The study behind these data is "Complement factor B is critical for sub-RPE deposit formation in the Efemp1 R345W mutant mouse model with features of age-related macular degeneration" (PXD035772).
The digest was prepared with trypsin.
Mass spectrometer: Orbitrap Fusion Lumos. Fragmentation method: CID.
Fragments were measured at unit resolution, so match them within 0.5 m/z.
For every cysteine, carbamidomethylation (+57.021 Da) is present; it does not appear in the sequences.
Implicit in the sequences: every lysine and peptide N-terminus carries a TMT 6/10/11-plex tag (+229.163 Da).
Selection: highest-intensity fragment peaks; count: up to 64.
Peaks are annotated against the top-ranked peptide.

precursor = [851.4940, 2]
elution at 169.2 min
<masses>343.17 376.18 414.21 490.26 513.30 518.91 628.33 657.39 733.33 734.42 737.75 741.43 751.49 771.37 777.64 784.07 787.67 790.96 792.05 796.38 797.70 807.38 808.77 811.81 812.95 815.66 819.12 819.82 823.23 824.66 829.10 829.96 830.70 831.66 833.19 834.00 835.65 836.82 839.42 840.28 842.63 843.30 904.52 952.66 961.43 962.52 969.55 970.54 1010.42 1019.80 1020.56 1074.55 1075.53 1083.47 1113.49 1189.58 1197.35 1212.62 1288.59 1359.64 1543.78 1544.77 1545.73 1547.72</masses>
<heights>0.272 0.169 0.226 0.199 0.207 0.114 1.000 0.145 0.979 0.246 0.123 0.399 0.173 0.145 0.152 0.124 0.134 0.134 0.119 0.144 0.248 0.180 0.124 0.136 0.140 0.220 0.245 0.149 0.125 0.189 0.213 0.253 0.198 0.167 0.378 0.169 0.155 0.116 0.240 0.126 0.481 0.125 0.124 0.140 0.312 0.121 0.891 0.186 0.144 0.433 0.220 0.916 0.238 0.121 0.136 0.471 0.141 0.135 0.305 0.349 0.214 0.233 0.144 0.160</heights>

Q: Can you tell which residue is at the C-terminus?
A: K, that is, lysine.

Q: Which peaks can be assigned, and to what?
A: y1 +K at 376.18, y2 +N at 490.26, y4 +NE at 733.33, y6 +LD at 961.43, y7 +I at 1074.55, y8 +D at 1189.58, y9 +V at 1288.59, y10 +A at 1359.64, b1 +L at 343.17, b2 +A at 414.21, b3 +V at 513.30, b4 +D at 628.33, b5 +I at 741.43, b7 +LD at 969.55, b8 +N at 1083.47, b9 +E at 1212.62, parent-H2O++ at 842.63, y4 isotope at 734.42, y6 isotope at 962.52, b7 isotope at 970.54, y7 isotope at 1075.53

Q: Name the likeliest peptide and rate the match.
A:
- LAVDILDNENK: very strong

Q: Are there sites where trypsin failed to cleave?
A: Count: 0.

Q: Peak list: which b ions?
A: b1, b2, b3, b4, b5, b7, b8 and b9.

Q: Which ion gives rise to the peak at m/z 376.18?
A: m/z 376.18 represents y1, namely the last residue (K), charge 1+.

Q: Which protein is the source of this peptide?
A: Interferon-induced, double-stranded RNA-activated protein kinase (Eif2ak2, Q03963), residues 69 to 79.